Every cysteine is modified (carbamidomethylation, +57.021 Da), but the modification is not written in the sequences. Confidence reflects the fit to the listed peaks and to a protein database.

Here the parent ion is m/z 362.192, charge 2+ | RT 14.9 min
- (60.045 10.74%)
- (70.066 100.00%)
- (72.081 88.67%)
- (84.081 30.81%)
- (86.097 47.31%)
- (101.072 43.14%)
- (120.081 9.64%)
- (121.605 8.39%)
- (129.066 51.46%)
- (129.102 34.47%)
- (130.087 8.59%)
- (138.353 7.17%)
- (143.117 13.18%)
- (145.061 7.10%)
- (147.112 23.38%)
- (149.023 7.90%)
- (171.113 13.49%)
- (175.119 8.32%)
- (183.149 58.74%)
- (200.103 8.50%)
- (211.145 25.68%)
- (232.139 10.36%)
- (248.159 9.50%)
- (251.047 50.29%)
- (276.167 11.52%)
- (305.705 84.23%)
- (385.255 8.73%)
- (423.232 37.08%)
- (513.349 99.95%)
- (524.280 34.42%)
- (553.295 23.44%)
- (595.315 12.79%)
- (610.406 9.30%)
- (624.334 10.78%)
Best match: GAATFTR (high)
Modifications: none
Formula: C31H50N10O10
Calculated mass: 722.3711 Da
Intensity explained: 21%
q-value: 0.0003
Measured neutral mass: 722.369 Da
Peptide ends: one end was not made by the enzyme
Residues whose order the peaks leave open: G1-A2
Fragment matches: 175.119 is y1 | 276.167 is y2 | 423.232 is y3 | 524.280 is y4 | 595.315 is y5 | 129.066 is b2 | 200.103 is b3 | 101.072 is a2 | 120.081 is immonium F

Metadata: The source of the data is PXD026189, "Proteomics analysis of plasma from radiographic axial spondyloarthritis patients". The biological material was derived from Homo sapiens. The sample: material: depleted plasma; treatment: adalimumab; clinical group: axial spondyloarthritis, responder. The protein sample was treated with trypsin for digestion. Analysis was carried out on Q Exactive HF.